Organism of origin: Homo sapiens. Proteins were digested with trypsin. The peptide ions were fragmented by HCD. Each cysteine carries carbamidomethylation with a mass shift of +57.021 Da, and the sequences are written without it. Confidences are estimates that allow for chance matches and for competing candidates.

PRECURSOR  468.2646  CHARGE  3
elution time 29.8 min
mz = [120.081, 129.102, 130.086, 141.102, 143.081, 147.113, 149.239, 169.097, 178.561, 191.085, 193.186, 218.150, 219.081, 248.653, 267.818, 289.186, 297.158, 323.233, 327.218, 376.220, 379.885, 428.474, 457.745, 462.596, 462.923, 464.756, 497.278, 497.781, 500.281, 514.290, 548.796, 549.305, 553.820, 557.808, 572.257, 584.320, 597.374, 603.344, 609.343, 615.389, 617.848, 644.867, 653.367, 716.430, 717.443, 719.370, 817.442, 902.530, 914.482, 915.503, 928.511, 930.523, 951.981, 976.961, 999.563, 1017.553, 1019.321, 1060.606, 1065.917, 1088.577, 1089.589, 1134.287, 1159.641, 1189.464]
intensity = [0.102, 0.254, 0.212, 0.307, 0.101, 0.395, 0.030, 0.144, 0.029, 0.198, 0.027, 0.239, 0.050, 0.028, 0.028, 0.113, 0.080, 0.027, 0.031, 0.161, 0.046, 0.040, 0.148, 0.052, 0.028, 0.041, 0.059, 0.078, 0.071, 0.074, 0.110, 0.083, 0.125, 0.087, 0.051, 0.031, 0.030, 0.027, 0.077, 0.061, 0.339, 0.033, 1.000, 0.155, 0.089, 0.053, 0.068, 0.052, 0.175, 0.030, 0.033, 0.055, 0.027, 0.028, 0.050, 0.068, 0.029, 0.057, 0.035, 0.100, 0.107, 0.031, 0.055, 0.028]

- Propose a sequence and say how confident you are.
  PAQIRFSNISAAK, probability 99%

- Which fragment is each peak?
  y1 147.11
y2 218.15
y3 289.19
y4 376.22
y6 603.34
y9 2+ 497.28
y10 2+ 553.82
y11 2+ 617.85
y12 2+ 653.37
b2 169.10
b3 297.16
b8 914.48
b8 2+ 457.75
b9 2+ 514.29
b10 2+ 557.81
y1-H2O 129.10
y1-NH3 130.09
b10-H2O 2+ 548.80
b11-H2O 2+ 584.32
a2 141.10
int. AA 143.08
immonium F 120.08